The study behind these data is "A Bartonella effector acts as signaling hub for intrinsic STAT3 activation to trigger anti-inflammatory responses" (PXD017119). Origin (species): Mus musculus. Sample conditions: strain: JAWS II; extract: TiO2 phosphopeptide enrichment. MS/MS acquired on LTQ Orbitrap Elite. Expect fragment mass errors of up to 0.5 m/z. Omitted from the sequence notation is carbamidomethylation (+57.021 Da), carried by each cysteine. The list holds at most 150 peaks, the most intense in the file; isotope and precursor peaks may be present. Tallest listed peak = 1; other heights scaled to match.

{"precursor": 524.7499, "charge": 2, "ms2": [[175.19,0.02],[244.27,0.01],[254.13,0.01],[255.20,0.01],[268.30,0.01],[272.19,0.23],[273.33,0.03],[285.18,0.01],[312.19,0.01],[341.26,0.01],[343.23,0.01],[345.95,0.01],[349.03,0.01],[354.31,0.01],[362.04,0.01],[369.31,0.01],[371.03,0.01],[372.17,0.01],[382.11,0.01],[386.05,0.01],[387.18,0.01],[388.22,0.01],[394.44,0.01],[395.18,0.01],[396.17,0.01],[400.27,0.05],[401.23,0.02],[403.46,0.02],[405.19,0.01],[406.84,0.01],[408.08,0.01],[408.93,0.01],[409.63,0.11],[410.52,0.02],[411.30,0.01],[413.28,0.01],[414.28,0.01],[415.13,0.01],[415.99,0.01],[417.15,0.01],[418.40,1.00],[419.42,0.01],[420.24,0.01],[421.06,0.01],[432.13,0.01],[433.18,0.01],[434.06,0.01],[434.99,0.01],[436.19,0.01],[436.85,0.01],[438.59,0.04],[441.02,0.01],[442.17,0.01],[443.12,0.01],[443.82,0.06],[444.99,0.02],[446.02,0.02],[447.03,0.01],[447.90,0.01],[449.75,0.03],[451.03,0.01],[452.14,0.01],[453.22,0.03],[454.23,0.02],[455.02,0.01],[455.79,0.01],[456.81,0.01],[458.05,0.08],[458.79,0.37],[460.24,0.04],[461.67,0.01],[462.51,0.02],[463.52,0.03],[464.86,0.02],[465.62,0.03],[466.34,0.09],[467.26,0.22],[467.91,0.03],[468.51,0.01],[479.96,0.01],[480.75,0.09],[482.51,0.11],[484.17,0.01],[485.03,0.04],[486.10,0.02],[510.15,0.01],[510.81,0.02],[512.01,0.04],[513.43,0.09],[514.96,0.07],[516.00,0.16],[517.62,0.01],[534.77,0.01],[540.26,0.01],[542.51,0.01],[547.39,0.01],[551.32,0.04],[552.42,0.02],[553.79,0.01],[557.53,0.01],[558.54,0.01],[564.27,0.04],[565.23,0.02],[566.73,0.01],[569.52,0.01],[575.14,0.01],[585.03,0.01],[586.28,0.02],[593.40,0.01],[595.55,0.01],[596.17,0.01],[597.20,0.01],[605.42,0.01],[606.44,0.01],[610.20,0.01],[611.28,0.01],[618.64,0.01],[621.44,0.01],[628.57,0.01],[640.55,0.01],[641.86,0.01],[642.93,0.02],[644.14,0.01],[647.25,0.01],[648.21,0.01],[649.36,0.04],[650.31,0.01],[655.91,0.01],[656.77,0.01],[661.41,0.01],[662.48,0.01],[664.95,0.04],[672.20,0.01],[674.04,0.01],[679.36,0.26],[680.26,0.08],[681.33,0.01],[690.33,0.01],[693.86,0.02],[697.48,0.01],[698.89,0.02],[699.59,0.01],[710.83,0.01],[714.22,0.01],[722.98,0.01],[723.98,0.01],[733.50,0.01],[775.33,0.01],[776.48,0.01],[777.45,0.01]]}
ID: DQRPLS(+79.97)PR
P(correct): 0.70
Not ruled out: DRPLS(+79.97)PQR [0.20]
Fragment assignments under the best match: 175.19: y1 | 272.19: y2 | 649.36: y5 | 467.26: y7 2+ | 400.27: b3 | 551.32: y5-H3PO4 | 418.40: y7-H3PO4 2+ | 679.36: b6-H3PO4 | 516.00: precursor-H2O 2+ | 401.23: b3 isotope | 552.42: y5-H3PO4 isotope | 650.31: y5 isotope | 680.26: b6-H3PO4 isotope